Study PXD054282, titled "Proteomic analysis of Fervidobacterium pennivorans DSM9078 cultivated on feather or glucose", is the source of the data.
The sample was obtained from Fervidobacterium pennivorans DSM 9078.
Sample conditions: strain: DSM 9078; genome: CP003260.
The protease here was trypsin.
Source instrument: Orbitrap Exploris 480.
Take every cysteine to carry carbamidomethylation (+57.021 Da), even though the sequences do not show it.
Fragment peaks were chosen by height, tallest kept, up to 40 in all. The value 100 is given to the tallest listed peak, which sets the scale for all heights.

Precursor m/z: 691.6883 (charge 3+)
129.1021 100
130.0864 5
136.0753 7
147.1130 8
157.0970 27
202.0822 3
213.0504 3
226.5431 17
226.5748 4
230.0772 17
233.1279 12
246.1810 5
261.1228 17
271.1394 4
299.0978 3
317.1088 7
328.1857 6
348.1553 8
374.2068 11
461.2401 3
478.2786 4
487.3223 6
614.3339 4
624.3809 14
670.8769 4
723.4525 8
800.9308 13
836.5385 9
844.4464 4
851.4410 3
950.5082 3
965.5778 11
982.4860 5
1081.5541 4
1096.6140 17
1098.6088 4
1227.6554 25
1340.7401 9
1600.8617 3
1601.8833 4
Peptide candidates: {"GVNDSPYIMMELVHQLVK": "secure"}
Chemical formula: C92H149N23O27S2; Calculated mass: 2072.0435 Da; Precursor error: -0.2 ppm; Share of listed intensity explained: 87%; Source protein: L-lysine 2,3-aminomutase (Ferpe_0541, H9UAY6); Residues: 266-283; Organism: Fervidobacterium pennivorans
Peak annotations: 129.1021: a2, 130.0864: y1-NH3, 136.0753: imm(Y), 147.1130: y1, 157.0970: b2, 202.0822: internal-ND-CO, 230.0772: internal-ND, 233.1279: internal-PY-CO, 246.1810: y2, 261.1228: internal-PY, 271.1394: b3, 299.0978: internal-NDS-H2O, 317.1088: internal-NDS, 348.1553: internal-SPY, 374.2068: internal-PYI, 461.2401: internal-SPYI, 478.2786: internal-LVHQ, 487.3223: y4, 614.3339: y10^2+, 624.3809: y5, 670.8769: y11^2+, 723.4525: y6, 800.9308: y13^2+, 836.5385: y7, 844.4464: y14^2+, 965.5778: y8, 1096.6140: y9, 1227.6554: y10, 1340.7401: y11, 1600.8617: y13